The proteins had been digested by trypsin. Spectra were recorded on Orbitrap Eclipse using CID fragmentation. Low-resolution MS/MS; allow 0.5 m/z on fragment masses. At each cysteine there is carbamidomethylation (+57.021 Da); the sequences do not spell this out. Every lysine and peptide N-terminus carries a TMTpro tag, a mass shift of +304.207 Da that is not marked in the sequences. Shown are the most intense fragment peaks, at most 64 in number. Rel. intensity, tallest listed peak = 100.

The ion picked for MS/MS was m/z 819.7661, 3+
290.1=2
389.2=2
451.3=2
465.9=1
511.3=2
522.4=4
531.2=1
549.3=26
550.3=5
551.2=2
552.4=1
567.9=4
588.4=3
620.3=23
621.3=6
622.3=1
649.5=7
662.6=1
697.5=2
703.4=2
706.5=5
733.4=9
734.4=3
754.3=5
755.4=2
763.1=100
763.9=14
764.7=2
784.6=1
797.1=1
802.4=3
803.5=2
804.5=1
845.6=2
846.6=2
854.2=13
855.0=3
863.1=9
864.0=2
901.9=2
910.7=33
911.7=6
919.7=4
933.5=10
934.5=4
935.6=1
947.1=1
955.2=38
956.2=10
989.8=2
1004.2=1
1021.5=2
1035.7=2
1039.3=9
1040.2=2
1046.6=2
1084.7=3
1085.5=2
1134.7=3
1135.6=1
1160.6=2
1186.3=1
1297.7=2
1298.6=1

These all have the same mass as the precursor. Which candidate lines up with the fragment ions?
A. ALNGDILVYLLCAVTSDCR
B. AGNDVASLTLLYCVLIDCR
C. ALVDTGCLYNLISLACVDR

ALVDTGCLYNLISLACVDR, labeled C. Matched b and y ion counts: 0 for A, 5 for B and 16 for C.

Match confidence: 99%
Ions assigned:
549.3: y4
550.3: y4 isotope
588.4: b3
620.3: y5
621.3: y5 isotope
649.5: b9 2+
706.5: b10 2+
733.4: y6
734.4: y6 isotope
763.1: b11 2+
802.4: y7-H2O
803.5: y7-H2O isotope
854.2: b13-H2O 2+
863.1: b13 2+
910.7: b14-H2O 2+
919.7: b14 2+
933.5: y8
934.5: y8 isotope
955.2: b15 2+
1021.5: b7
1046.6: y9
1084.7: b17 2+
1134.7: b8
1135.6: b8 isotope
1160.6: y10
1297.7: b9
1298.6: b9 isotope